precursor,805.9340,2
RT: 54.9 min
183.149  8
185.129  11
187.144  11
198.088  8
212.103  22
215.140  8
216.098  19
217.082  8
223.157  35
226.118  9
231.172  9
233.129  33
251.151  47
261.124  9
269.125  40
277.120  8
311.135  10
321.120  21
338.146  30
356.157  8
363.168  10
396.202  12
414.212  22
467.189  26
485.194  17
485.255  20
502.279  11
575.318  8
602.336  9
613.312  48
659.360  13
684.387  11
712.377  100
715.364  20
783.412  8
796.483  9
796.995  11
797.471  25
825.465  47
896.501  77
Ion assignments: b6 at 712.377, b8 at 896.501, b5 at 613.312, b7 at 825.465, b2 at 251.151, internal-PNG at 269.125, a2 at 223.157, a7 at 797.471, internal-PN at 212.103, b3 at 414.212, b4 at 485.255, y7 at 715.364, b3-H2O at 396.202, a6 at 684.387, internal-IA at 185.129, internal-YAQ at 363.168, y2 at 231.172, internal-SE at 217.082, internal-PNGS at 356.157
First choice: HIYAQVIAPNGSEVL
Match confidence: 99%
Other possibilities: none close
Mods: none | Molecular formula: C73H115N19O22 | Calculated mass: 1609.8464 Da | Order taken from the database: H1-I2, P9-E13, V14-L15

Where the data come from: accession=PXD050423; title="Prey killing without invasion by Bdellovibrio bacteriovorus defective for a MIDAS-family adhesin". Proteomics of empty E. coli prey bdelloplasts left after predation by a Bdellovibrio bacteriovorus mutant lacking the MIDAS adhesin gene bd0875. The aim was to show that predator proteins secreted during failed invasion remain in the dead prey. A single enriched sample was analysed. The sample: organism: Escherichia coli prey with Bdellovibrio bacteriovorus predator; strain: B. bacteriovorus HD100 Δbd0875 on E. coli S17-1; material: empty bdelloplasts enriched by Percoll gradient; genotype: predator deletion of bd0875 (MIDAS adhesin). Peptides were produced with trypsin as the protease. The mass spectrometer used was Q Exactive, with HCD as the fragmentation method.